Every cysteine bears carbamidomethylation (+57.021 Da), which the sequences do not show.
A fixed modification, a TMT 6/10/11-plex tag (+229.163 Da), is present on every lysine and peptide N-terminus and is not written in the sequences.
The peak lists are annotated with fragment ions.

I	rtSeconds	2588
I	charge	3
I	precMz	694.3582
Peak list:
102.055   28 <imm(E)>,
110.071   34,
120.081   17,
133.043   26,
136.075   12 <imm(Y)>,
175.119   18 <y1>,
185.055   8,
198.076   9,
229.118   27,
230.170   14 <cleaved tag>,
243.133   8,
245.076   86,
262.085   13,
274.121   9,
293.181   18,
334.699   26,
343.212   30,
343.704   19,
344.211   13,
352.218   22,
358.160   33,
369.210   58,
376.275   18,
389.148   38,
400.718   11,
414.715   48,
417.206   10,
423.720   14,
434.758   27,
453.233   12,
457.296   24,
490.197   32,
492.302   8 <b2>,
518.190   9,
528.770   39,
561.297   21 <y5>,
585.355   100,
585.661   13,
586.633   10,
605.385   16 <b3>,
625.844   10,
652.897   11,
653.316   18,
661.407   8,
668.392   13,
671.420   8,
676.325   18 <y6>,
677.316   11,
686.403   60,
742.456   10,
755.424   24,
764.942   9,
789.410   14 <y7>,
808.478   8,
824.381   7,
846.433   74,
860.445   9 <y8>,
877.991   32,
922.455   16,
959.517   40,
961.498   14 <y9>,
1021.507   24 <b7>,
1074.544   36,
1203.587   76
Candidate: VYIDGEDVTALDGESLR, 90%
Calculated mass: 2080.0527 Da; Precursor mass error: +0.0 ppm; Cleavages seen: 9 of 16; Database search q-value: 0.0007; From protein: Glycine betaine/L-proline ABC transporter ATP-binding protein (DQK91_00750, A0A6P1ZPP9); Organism: Oceanidesulfovibrio marinus

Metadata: organism=Oceanidesulfovibrio marinus. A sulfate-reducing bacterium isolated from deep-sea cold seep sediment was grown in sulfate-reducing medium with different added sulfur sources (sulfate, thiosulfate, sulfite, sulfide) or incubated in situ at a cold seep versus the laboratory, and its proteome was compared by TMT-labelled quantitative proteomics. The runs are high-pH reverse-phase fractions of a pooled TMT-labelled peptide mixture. Conditions of this sample: run type: fraction series; strain: CS1; material: cells. The protease here was trypsin. How were the spectra acquired? On Q Exactive Plus, using HCD.